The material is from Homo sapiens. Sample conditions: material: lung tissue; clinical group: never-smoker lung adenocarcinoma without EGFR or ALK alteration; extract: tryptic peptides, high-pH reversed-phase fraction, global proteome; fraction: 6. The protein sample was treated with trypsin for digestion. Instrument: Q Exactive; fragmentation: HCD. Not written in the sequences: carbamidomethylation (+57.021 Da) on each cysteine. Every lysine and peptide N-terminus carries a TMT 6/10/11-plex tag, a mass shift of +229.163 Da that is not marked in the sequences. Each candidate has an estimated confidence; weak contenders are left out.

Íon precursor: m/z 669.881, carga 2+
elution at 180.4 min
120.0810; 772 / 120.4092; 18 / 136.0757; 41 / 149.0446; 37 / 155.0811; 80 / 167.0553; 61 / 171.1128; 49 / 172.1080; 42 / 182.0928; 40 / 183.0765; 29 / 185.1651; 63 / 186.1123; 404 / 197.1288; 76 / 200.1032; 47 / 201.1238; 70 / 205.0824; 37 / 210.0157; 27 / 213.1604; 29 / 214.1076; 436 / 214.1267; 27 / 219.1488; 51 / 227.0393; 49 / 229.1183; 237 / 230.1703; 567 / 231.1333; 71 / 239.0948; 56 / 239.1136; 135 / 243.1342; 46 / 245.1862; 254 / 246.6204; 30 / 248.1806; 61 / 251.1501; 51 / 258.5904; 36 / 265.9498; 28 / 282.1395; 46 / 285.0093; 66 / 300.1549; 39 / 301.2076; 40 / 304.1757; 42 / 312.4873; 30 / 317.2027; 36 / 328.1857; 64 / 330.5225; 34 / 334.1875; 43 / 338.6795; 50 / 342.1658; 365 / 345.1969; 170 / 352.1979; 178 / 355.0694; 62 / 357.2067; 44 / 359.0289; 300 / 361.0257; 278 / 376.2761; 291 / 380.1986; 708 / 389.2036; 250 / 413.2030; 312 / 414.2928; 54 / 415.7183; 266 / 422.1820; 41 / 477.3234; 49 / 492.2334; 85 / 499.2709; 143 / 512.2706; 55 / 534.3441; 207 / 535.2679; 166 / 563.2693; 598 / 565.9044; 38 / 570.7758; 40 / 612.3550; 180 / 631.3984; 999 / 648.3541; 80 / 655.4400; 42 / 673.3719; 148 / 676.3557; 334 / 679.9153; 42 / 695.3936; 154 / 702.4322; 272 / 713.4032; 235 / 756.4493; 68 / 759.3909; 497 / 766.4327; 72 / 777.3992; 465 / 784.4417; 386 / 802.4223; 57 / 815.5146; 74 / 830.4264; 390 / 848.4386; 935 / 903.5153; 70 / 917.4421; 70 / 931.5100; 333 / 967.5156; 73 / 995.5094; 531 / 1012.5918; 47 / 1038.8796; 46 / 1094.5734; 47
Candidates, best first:
  DM[+15.9949]ALTAFVLI, near certain, 99%
Calculated monoisotopic mass: 1337.7468 Da; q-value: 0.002; Protein: Complement C3 (C3, P01024); Location: 1140-1149; Taxon: Homo sapiens; Cleavage: one end was not made by the enzyme
What each peak is:
  120.0810 Imm-F
  230.1703 intact tag
  245.1862 y2
  317.2027 a1
  345.1969 b1
  492.2334 b2
  499.2709 b3-CH4SO
  563.2693 b3
  612.3550 b4-CH4SO
  648.3541 a4
  676.3557 b4
  713.4032 b5-CH4SO
  759.3909 b5-H2O
  777.3992 b5
  784.4417 b6-CH4SO
  830.4264 b6-H2O
  848.4386 b6
  931.5100 b7-CH4SO
  967.5156 a7
  995.5094 b7
  1094.5734 b8